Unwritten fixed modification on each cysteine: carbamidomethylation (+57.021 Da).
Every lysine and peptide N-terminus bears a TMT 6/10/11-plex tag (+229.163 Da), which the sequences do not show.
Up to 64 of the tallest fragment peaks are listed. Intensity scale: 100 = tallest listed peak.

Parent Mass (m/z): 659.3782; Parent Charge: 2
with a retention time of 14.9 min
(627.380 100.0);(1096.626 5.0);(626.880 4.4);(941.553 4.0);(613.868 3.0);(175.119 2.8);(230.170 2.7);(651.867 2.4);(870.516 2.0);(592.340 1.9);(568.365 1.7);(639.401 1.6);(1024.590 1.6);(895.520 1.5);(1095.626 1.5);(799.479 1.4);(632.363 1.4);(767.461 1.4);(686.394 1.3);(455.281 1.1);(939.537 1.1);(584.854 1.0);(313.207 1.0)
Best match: M(ox)AALAQQIAR, very likely
Chemical formula: C53[13C]4H101N16[15N]O16S; Matched intensity: 84%; Backbone bonds with an ion: 5 of 9; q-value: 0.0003; Species: Chaetomium thermophilum; Order taken from the database: A5-A9
Peaks accounted for: 175.12 -> y1; 686.39 -> y6; 799.48 -> y7; 870.52 -> y8; 941.55 -> y9; 632.36 -> b4; 455.28 -> b3-CH4SO; 568.37 -> b4-CH4SO; 639.40 -> b5-CH4SO; 767.46 -> b6-CH4SO; 895.52 -> b7-CH4SO; 627.38 -> p-CH4SO++; 230.17 -> whole tag

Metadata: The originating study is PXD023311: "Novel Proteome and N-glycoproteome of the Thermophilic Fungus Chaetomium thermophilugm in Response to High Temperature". The material is from Thermochaetoides thermophila. Experimental condition: strain: CGMCC 3.17990; material: mycelium; medium: CCM medium; time: 3 days growth; temperature: 30, 50 and 55 °C mixed in one TMT set; fraction: 1. The peptides result from digestion with trypsin. Mass spectrometer Q Exactive Plus, fragmentation HCD.